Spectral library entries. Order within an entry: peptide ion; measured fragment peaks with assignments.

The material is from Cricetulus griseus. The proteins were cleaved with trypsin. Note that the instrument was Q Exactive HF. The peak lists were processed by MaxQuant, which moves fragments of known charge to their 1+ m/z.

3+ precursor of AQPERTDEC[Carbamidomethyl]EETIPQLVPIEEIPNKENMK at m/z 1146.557
1996.926  12% b17,
1968.931  9% a17,
1897.864  3% b16,
1879.990  8%,
1879.011  7% y16,
1860.980  2% y16-H2O,
1559.661  62% b13,
1542.646  4% b13-NH3,
1541.708  5%,
1540.805  4% y13,
1531.666  38% a13,
1515.639  10%,
1513.654  2%,
1487.642  2%,
1446.577  21% b12,
1441.734  100% y12,
1428.568  14% b12-H2O,
1424.706  9% y12-NH3,
1423.725  4% y12-H2O,
1418.583  3% a12,
1402.556  6%,
1360.567  5%,
1345.522  11% b11,
1313.634  3%,
1295.631  5%,
1247.478  10%,
1231.604  7% y10,
1229.473  29%,
1216.490  7% b10,
1211.460  2%,
1102.555  6% y9,
1087.444  2% b9,
1050.549  3%,
1017.394  5%,
973.513  9% y8,
927.416  5% b8,
860.429  65% y7,
843.404  11% y7-NH3,
842.419  3% y7-H2O,
798.372  8% b7,
732.330  3%,
728.319  3% int PERTDE,
714.787  7% b12-H2O^2,
714.323  7% int PNKENM,
649.334  4% y5,
599.275  2% int PERTD,
583.291  4%,
582.313  6% int PIEEI,
554.318  3%,
521.237  3% y4,
469.231  15% int PIEE,
451.225  3%,
438.271  15% int PQLV,
410.277  9%,
392.195  3% y3,
372.177  3% int IEE,
339.201  48% int IPQ,
322.172  3%,
226.118  38% int QP,
211.144  4% int IP,
200.103  7% b2,
198.123  4% int QP-CO,
183.149  7% int IP-CO,
183.076  5% b2-NH3
Estimated confidence: almost certain

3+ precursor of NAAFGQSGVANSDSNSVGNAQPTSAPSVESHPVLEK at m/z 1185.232
2272.074  3%,
1948.970  7%,
1947.988  4% y19,
1776.887  4%,
1733.860  5%,
1688.845  13% y16-NH3,
1687.871  4% y16-H2O,
1592.670  3%,
1577.812  83% y15,
1559.795  10% y15-H2O,
1480.768  5% y14,
1431.705  8%,
1379.717  13% y13,
1292.682  15% y12,
1221.645  100% y11,
1203.637  6% y11-H2O,
1189.577  3%,
1128.463  3%,
1124.593  8% y10,
1103.501  3%,
1075.543  8%,
1037.558  5% y9,
1017.425  4%,
1000.413  6%,
993.462  13%,
975.448  5%,
938.495  13% y8,
921.470  8% y8-NH3,
903.439  4% b10,
833.410  4%,
832.376  4%,
815.364  6% b9-NH3,
814.370  3%,
809.450  15% y7,
789.413  10% y15^2,
722.420  6% y6,
704.416  3% y6-H2O,
663.344  3%,
637.290  11% int PSVESH,
630.287  3%,
619.284  5%,
613.258  3%,
585.360  38% y5,
572.246  3% b6-NH3,
439.254  4% int PVLE,
429.210  3%,
404.193  6% b4,
389.239  7% y3,
357.176  4% int PTSA,
339.166  7%,
333.154  4% int FGQ,
297.119  3%,
268.126  7%,
257.124  25% b3,
243.108  4% int GNA,
240.097  5% b3-NH3,
239.113  3% b3-H2O,
229.130  3% a3,
198.087  6%,
197.128  3% int PV,
186.087  27% b2,
172.071  3% int GN,
169.060  7% b2-NH3,
158.092  5% a2
Estimated confidence: almost certain

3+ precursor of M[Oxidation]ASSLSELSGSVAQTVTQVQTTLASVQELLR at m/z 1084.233
1687.948  10%,
1686.969  9%,
1585.876  5% y14,
1457.832  15% y13,
1448.671  6% b15-NH3,
1360.759  6%,
1358.765  53% y12,
1340.734  25%,
1236.581  7% b13,
1232.691  5%,
1230.707  45% y11,
1218.564  6% b13-H2O,
1147.516  7% b12-H2O,
1129.665  39% y10,
1048.456  5% b11-H2O,
1028.611  40% y9,
922.419  5% b9,
915.526  100% y8,
904.399  5% b9-H2O,
885.410  8%,
844.490  87% y7,
835.393  13% b8,
817.379  9% b8-H2O,
799.362  6%,
757.459  20% y6,
733.329  5%,
730.358  4%,
724.345  5%,
722.303  6% b7,
708.360  5%,
658.391  30% y5,
625.320  6%,
530.332  10% y4,
506.231  6% b5,
488.218  6% b5-H2O,
412.219  5%,
401.286  10% y3,
391.234  6%,
375.133  5% b4-H2O,
329.182  7% int QTV,
313.151  6%,
311.172  6% int QTV-H2O,
306.112  6% b3,
294.181  4%,
288.202  14% y2,
286.175  4% int TLA,
284.157  7%,
283.141  8%,
230.113  19% int QT,
228.134  7% int QV,
219.079  14% b2,
213.087  4%,
212.103  9% int QT-H2O,
204.087  5%,
201.123  7% int SL,
200.139  5% int QV-CO,
197.128  5%,
195.076  5%,
191.085  5% a2,
185.092  4%,
183.149  5%,
175.119  19% y1,
173.092  5%,
155.081  5% b2-CH4SO
Estimated confidence: almost certain